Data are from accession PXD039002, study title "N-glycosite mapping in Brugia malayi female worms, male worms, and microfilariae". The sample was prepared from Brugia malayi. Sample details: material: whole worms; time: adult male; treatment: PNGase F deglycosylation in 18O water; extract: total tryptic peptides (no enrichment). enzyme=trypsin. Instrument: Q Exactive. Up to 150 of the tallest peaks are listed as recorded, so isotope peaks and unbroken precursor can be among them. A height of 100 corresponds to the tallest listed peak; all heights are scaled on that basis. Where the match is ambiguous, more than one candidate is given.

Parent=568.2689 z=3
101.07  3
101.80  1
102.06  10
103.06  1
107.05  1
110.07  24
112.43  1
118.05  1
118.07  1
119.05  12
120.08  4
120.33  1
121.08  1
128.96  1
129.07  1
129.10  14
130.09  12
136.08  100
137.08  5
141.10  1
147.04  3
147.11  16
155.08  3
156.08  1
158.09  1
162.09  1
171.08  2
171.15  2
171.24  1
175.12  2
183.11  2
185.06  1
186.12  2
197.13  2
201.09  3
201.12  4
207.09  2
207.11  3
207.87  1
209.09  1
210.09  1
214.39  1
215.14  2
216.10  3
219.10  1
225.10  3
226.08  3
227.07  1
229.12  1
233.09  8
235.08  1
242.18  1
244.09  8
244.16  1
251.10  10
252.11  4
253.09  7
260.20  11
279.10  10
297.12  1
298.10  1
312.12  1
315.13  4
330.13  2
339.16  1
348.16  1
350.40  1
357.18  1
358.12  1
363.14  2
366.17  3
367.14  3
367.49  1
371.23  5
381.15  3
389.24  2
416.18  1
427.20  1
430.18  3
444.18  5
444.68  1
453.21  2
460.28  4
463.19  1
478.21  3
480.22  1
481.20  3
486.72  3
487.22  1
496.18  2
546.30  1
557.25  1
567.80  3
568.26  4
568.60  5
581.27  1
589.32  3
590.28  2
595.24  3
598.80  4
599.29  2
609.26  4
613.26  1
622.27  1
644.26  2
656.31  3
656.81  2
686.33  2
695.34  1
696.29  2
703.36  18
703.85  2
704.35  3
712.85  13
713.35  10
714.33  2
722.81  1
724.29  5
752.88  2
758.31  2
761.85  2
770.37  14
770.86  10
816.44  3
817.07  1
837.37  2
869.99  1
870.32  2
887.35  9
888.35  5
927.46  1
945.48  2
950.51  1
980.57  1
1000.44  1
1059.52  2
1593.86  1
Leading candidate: YDLDHNEINEAEIK (0.99)
Molecular formula: C73H111N19O28
Theoretical neutral mass: 1701.7846 Da
Mass error: +0.2 ppm
Bonds covered: 13 of 13
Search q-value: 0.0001
From protein: Bm5950, isoform a (Bm5950, A0A0J9XPZ5)
Taxon: Brugia malayi
Measured neutral mass: 1701.785 Da
Order not fixed by the main ion series: none
Fragment ions: imm(E) 102.06 | imm(E)+i 103.06 | imm(H) 110.07 | y1-H2O 129.10 | y1-NH3 130.09 | imm(Y) 136.08 | imm(Y)+i 137.08 | y1 147.11 | internal-EA 201.09 | internal-DL-CO 201.12 | internal-NE-CO 216.10 | internal-DH-CO 225.10 | internal-NE-H2O 226.08 | internal-DL 229.12 | y2-H2O 242.18 | internal-NE 244.09 | a2 251.10 | internal-HN 252.11 | internal-DH 253.09 | y2 260.20 | b2 279.10 | internal-NEA-H2O 297.12 | internal-EAE-H2O 312.12 | internal-NEA 315.13 | internal-EAE 330.13 | internal-NEI-H2O 339.16 | internal-NEI 357.18 | internal-HNE-H2O 363.14 | internal-LDH 366.17 | internal-DHN 367.14 | y3-H2O 371.23 | internal-HNE 381.15 | y3 389.24 | b7^2 444.18 | b7^2+i 444.68 | y4 460.28 | internal-LDHN 480.22 | internal-DLDH 481.20 | internal-DHNE 496.18 | precursor^3 568.26 | precursor^3+i 568.60 | y5 589.32 | y10^2 598.80 | y10^2+i 599.29 | b10-H2O^2 613.26 | b10^2 622.27 | b5 644.26 | y11^2 656.31 | y11^2+i 656.81 | y6-NH3 686.33 | y6 703.36 | y12-H2O^2 703.85 | y12^2 712.85 | y12^2+i 713.35 | b6 758.31 | y13-NH3^2 761.85 | y13^2 770.37 | y13^2+i 770.86 | y7 816.44 | b7 887.35 | b7+i 888.35 | y8 945.48 | b8 1000.44 | y9 1059.52